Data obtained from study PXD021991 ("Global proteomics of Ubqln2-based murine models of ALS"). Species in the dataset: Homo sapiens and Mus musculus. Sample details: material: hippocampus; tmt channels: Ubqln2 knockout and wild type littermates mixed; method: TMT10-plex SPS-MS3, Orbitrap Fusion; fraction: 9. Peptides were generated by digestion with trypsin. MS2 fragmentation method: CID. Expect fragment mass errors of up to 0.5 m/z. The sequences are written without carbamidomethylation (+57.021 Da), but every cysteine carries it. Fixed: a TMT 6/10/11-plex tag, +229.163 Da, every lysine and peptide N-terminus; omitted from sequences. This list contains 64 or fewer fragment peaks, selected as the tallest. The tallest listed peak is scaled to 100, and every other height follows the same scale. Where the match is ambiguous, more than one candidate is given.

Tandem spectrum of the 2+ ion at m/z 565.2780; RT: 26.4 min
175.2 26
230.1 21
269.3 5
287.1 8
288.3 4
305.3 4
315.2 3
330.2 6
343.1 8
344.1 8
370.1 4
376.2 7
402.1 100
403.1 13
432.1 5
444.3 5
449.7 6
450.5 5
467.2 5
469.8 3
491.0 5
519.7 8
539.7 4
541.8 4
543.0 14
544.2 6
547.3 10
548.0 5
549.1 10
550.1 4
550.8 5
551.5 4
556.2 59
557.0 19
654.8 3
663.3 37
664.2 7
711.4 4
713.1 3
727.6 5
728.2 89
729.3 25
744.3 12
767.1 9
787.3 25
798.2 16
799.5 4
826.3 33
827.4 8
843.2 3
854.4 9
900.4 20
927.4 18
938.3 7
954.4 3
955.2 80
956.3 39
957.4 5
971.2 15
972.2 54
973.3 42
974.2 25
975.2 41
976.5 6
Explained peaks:
y1 +R: 175.2
y3 +YE: 467.2
y5 +FN: 728.2
y6 +D: 843.2
b1 +G: 287.1
b2 +D: 402.1
b3 +F: 549.1
b4 +N: 663.3
b5 +Y: 826.3
b6 +E: 955.2
b6-NH3: 938.3
a5: 798.2
precursor-H2O++: 556.2
b2 iso1: 403.1
b3 iso1: 550.1
b4 iso1: 664.2
y5 iso1: 729.3
b5 iso1: 827.4
b6 iso1: 956.3
Sequence: GDFNYER
Confidence in the match: 98%
Modified residues: only the fixed ones
Molecular formula: C47[13C]4H73N12[15N]O16
Precursor error: +1.0 ppm
Share of listed intensity explained: 54%
Cleavages seen: 6 of 6
Observed mass: 1128.541 Da